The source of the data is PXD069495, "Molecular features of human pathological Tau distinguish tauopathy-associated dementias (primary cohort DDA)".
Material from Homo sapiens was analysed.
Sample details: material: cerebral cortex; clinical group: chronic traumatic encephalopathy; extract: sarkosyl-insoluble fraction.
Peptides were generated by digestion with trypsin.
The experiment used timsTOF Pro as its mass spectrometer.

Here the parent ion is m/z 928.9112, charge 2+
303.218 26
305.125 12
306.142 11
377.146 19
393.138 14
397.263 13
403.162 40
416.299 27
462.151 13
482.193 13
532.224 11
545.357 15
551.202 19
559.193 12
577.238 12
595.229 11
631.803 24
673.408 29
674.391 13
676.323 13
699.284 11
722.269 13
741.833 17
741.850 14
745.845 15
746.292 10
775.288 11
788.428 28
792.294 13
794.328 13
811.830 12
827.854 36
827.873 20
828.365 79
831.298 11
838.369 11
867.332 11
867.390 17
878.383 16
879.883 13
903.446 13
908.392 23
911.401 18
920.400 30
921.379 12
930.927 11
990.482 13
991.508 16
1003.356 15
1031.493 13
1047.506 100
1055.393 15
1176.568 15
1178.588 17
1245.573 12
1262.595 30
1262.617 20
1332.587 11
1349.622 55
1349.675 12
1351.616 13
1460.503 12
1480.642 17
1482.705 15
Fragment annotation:
303.22: y2 +KR
416.30: y3 +I
673.41: y5 +EQ
788.43: y6 +D
903.45: y7 +D
990.48: y8 +S
1047.51: y9 +G
1262.60: y11 +SQ
631.80: y11++
1349.62: y12 +S
1480.64: y13 +M
827.85: y14++ +C[+71.0371]
878.38: y15++ +T
377.15: b3 +TTC[+71.0371]
595.23: b5 +MS
867.33: b8 +SQG
1245.57: y11-NH3
1332.59: y12-NH3
792.29: b7-H2O
920.40: prec-NH3++
Best hit: TTC[+71.0371]MSSQGSDDEQIKR, very high
Molecular formula: C71H121N23O31S2; Calculated mass: 1855.8040 Da; Precursor mass error: +2.1 ppm; From protein: Septin-10 (SEPTIN10, Q9P0V9); Taxon: Homo sapiens; Observed mass: 1855.808 Da; Stretches of unproven order: S6-Q7, E12-Q13, K15-R16